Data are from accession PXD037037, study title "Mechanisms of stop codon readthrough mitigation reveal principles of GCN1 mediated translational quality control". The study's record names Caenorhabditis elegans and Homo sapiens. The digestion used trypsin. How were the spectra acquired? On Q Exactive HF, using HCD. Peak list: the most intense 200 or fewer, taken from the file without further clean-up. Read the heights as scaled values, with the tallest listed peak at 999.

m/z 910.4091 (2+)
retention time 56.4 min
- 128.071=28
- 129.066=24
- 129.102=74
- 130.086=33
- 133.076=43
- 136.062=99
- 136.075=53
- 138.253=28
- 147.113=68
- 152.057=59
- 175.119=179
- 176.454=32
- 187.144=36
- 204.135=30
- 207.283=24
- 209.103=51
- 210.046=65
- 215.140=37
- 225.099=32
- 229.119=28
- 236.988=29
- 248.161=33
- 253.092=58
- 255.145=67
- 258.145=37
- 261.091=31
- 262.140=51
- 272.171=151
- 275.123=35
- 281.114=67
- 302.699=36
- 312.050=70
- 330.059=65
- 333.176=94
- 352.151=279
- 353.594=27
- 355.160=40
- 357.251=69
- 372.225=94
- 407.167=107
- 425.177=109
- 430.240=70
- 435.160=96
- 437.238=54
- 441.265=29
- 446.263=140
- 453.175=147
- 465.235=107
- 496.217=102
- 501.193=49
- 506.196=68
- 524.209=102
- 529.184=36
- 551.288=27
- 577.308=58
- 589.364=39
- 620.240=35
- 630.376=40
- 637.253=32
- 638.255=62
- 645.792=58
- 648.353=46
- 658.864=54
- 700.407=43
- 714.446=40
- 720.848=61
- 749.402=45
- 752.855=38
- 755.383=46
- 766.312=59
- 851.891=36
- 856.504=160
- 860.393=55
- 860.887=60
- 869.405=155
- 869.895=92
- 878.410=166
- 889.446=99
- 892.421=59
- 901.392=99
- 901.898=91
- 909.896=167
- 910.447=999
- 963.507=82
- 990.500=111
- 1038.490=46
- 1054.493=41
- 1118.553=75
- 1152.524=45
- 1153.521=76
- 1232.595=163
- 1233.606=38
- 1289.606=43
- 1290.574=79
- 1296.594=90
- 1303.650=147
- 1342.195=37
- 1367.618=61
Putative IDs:
1. EADHANQTGM[Oxidation]TAFGTPR | 0.99
Modified residues: oxidation on M10
Chemical formula: C74H114N24O28S
Calculated mass: 1818.7955 Da
Precursor error: +4.5 ppm
Bonds covered: 11 of 16
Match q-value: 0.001
Species: Caenorhabditis elegans
Precursor neutral mass: 1818.804 Da
Order taken from the database: E1-D3, T8-M10, G14-T15
Ions assigned: {"175.119": "y1", "255.145": "y2-NH3", "272.171": "y2", "425.177": "b8-H2O^2", "430.240": "y4", "435.160": "b4-H2O", "453.175": "b4", "496.217": "a5", "506.196": "b5-H2O", "524.209": "b5", "577.308": "y5", "620.240": "b6-H2O", "638.255": "b6", "648.353": "y6", "720.848": "y14-CH4SO^2", "749.402": "y7", "752.855": "y14^2", "766.312": "b7", "878.410": "y8-H2O", "901.392": "precursor-H2O^2", "901.898": "precursor-H2O^2+i", "990.500": "y10-CH4SO", "1054.493": "y10", "1118.553": "y11-CH4SO", "1232.595": "y12-CH4SO", "1233.606": "y12-CH4SO+i", "1296.594": "y12", "1367.618": "y13"}